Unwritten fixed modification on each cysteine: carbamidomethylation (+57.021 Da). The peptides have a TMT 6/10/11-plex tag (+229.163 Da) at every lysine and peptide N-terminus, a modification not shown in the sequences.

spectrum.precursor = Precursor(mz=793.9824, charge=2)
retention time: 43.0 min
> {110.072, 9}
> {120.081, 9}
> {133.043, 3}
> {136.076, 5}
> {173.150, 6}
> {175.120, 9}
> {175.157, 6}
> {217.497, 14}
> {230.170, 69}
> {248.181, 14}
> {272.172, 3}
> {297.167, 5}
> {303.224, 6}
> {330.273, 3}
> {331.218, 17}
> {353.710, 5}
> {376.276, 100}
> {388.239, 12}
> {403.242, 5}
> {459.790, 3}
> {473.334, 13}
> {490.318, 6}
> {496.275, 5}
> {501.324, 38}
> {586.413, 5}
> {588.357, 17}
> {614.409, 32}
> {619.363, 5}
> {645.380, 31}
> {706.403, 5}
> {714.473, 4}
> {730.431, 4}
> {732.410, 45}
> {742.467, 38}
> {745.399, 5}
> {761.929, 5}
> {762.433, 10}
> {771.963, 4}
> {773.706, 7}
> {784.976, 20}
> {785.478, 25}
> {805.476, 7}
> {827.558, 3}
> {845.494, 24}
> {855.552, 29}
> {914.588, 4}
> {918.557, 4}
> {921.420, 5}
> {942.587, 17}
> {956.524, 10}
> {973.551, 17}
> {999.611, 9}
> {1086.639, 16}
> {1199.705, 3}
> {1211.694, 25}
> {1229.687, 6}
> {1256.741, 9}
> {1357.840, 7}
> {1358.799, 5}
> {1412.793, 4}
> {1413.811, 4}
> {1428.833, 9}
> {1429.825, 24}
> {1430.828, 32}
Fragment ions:
y1 +K 376.276
y3 +PD 588.357
y4 +G 645.380
y5 +S 732.410
y6 +L 845.494
y7 +Q 973.551
y8 +L 1086.639
y10 +GL 1256.741
b1 +T 331.218
b2 +G 388.239
b3 +L 501.324
b4 +L 614.409
b5 +Q 742.467
b6 +L 855.552
b7 +S 942.587
b8 +G 999.611
b10 +PD 1211.694
y7-NH3 956.524
a1 303.224
a3 473.334
a4 586.413
a5 714.473
a6 827.558
a7 914.588
parent-H2O²⁺ 784.976
cleaved tag 230.170
parent-H2O²⁺ iso1 785.478
Leading candidate: TGLLQLSGPDK
ID confidence: high
Alternatives: none
Backbone bonds with an ion: 9 of 10
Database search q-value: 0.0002
Species: Rattus norvegicus

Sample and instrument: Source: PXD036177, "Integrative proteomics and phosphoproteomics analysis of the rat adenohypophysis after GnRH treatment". Species of origin: Rattus norvegicus. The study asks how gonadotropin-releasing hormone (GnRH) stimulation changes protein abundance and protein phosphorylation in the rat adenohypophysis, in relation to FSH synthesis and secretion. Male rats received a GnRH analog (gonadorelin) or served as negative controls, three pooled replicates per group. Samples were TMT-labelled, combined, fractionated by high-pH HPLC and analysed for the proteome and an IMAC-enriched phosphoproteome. Recorded for this sample: material: adenohypophysis; multiplexed conditions: negative control and GnRH (gonadorelin) treated. enzyme=trypsin. Instrument: Q Exactive HF; fragmentation: HCD.